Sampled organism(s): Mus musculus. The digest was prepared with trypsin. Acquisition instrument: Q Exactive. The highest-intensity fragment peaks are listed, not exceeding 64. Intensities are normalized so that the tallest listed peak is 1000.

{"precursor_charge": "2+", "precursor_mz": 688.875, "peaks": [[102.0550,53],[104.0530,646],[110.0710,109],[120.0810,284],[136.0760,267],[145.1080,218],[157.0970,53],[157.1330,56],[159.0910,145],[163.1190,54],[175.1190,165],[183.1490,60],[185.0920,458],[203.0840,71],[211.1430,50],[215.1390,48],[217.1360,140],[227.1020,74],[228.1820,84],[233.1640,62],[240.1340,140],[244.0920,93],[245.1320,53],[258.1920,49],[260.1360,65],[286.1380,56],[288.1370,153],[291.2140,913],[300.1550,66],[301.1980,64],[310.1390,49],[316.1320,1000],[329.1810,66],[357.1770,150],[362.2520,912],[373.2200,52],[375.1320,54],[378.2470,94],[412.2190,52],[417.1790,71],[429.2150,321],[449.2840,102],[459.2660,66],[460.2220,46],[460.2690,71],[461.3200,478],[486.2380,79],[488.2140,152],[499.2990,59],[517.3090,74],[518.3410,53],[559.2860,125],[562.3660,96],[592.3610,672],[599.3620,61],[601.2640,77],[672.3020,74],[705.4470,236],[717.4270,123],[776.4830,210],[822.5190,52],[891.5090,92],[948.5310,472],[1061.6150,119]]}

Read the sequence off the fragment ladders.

The precursor, m/z 688.875 with charge state 2+, has neutral mass 1375.735 Da.

y ions: C-terminus first, starting mass water plus a proton (19.018):
y1 291.2140: +272.1962 = K(+144.10)
y2 362.2520: +71.0380 = A
y3 461.3200: +99.0680 = V
y4 592.3610: +131.0410 = M
y5 705.4470: +113.0860 = L/I
y6 776.4830: +71.0360 = A
y7 891.5090: +115.0260 = D
y8 948.5310: +57.0220 = G
y9 1061.6150: +113.0840 = L/I
Spacing between the final y ion and MH+: 315.13 = a gap consistent with E + W

Beginning at a proton (1.007), read the b ions from the N-terminus:
b2 185.0920: +184.0847 = a gap consistent with P + S
b3 316.1320: +131.0400 = M
b4 429.2150: +113.0830 = L/I
b5 486.2380: +57.0230 = G
b6 601.2640: +115.0260 = D
b7 672.3020: +71.0380 = A

These steps get as far as (184.0847 Da)MLGDALMVAK[iTRAQ4plex], leaving the gaps open. L is written for L/I.

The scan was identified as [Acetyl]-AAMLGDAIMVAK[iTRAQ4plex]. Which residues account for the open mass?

[Acetyl]-AA weighs 184.085, for the gap of 184.0847.
The peptide's calculated mass is 1375.733 Da.

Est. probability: 99%
Fragment annotation: 291.21 y_1 +K[iTRAQ4plex], 362.25 y_2 +A, 461.32 y_3 +V, 592.36 y_4 +M, 705.45 y_5 +I, 776.48 y_6 +A, 891.51 y_7 +D, 948.53 y_8 +G, 1061.62 y_9 +L, 185.09 b_2 +[Acetyl]-AA, 316.13 b_3 +M, 429.22 b_4 +L, 486.24 b_5 +G, 601.26 b_6 +D, 672.30 b_7 +A, 157.10 a_2, 288.14 a_3, 203.08 internal-AM, 217.14 internal-ML-CO, 244.09 internal-GDA, 245.13 internal-ML, 286.14 internal-LGD, 300.16 internal-DAI, 357.18 internal-LGDA, 417.18 internal-MLGD, 104.05 imm. M, 145.11 cleaved tag